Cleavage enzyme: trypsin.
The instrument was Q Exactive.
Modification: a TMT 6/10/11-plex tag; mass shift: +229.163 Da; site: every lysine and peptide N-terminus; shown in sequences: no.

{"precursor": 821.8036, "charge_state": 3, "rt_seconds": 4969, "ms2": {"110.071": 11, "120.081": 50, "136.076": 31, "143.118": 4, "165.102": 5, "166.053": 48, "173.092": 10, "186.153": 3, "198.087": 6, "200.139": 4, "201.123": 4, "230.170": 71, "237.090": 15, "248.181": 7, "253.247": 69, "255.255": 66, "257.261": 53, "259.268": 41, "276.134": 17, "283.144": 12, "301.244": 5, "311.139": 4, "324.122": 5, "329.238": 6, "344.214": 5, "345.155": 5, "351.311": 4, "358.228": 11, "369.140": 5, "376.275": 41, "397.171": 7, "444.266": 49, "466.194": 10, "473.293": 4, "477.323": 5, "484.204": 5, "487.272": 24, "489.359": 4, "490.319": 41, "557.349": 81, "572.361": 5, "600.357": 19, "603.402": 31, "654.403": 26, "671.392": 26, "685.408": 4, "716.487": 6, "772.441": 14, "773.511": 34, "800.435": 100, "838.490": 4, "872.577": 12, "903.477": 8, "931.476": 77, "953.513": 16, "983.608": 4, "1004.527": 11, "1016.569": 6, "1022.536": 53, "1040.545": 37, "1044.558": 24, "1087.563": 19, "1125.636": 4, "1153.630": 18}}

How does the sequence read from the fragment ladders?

Charge 3+ and m/z 821.8036 put the neutral mass of the precursor at 2462.389 Da.

Take water plus a proton (19.018) as the start and read the y series from the C-terminus:
y1 376.275: +357.257 = K(+229.16)
y2 490.319: +114.044 = N
y3 603.402: +113.083 = L/I
y4 716.487: +113.085 = L/I
y5 773.511: +57.024 = G
y6 872.577: +99.066 = V
Last y ion to whole peptide (MH+): 1590.82 = an open gap

The b series goes from the N-terminus, and its starting value is a proton (1.007):
b1 329.238: +328.231 = V with the terminal +229.16
b2 444.266: +115.028 = D
b3 557.349: +113.083 = L/I
b4 654.403: +97.054 = P
b6 838.490: +184.087 = tentatively P + S, order unknown
b7 953.513: +115.023 = D
b8 1040.545: +87.032 = S
b9 1153.630: +113.085 = L/I

The complement of y 872.577 lies 438.20 from b 1153.630: an open gap

These steps get as far as VDLP(184.087 Da)DSL(438.20 Da)VGLLNK, leaving the gaps open. Read L as L or I.

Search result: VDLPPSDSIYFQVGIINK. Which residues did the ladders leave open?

PS accounts for the 184.087 gap (calc. 184.085).
YFQ accounts for the 438.20 gap (calc. 438.190).
The whole peptide comes to 2462.383 Da, against 2462.389 measured.

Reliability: 0.99
Annotated peaks: {"557.35": "b3", "230.17": "tag ion", "1022.54": "b8-18", "120.08": "immonium F", "444.27": "b2", "376.28": "y1", "490.32": "y2", "1040.55": "b8", "773.51": "y5", "136.08": "immonium Y", "603.40": "y3", "654.40": "b4", "1153.63": "b9", "953.51": "b7", "872.58": "y6", "397.17": "int(PPSD)", "329.24": "b1", "716.49": "y4", "484.20": "int(PPSDS)", "301.24": "a1", "983.61": "y7-17", "1125.64": "a9", "838.49": "b6", "473.29": "y2-17"}